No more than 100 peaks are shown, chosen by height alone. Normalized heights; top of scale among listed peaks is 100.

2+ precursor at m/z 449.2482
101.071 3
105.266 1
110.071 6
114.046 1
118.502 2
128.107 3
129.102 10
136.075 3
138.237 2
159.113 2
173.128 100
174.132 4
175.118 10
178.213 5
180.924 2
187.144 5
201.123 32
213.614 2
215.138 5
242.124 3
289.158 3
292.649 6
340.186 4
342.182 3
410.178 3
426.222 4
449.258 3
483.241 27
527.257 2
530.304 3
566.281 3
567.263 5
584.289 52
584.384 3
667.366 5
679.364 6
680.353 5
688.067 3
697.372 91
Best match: TVLTGHNR - 99%
PTMs: none | Elemental formula: C37H64N14O12 | Monoisotopic mass: 896.4828 Da | Precursor mass error: -1.1 ppm | Order taken from the database: T1-V2
Ion assignments:
110.071: immonium H
173.128: a2
174.132: a2 isotope
175.118: y1
187.144: int LT-CO
201.123: b2
215.138: int LT
242.124: y4(2+)
289.158: y2
292.649: y5(2+)
340.186: y6-H2O(2+)
410.178: int TGHN
426.222: y3
483.241: y4
566.281: y5-H2O
567.263: y5-NH3
584.289: y5
679.364: y6-H2O
697.372: y6

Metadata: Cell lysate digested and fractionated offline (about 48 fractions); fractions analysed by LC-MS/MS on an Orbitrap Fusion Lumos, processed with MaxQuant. Proteins were subjected to digestion with trypsin. Data were collected on Orbitrap Fusion Lumos.